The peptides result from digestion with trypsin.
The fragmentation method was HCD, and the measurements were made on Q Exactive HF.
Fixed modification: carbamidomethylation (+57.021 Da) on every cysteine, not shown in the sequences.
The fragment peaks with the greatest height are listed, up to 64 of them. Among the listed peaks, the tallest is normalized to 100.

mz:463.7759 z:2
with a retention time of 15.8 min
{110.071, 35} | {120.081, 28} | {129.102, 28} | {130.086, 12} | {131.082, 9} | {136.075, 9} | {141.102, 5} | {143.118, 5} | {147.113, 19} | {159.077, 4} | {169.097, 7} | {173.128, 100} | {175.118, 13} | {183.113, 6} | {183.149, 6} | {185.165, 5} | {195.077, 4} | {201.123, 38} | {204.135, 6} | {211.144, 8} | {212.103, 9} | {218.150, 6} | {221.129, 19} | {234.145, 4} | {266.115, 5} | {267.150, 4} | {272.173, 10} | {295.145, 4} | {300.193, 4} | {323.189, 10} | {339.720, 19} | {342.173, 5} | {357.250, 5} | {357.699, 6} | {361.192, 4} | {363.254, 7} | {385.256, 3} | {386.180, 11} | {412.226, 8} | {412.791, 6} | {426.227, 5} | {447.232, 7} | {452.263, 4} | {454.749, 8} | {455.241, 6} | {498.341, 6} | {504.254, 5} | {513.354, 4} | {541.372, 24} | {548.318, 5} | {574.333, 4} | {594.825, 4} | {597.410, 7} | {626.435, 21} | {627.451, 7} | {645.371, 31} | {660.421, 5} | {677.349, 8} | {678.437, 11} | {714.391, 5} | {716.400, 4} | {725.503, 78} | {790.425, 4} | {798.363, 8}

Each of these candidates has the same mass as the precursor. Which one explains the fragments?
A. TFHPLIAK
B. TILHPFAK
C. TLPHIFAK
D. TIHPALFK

Select A (TFHPLIAK). b and y ions with a match: 6 for A, 2 for B, 2 for C and 1 for D.

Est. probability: 0.95
Peak identities: 110.071 Imm-H; 120.081 Imm-F; 129.102 y1-18; 130.086 y1-17; 147.113 y1; 201.123 y2-17; 218.150 y2; 221.129 a2; 339.720 y6^2; 386.180 b3; 541.372 y5; 678.437 y6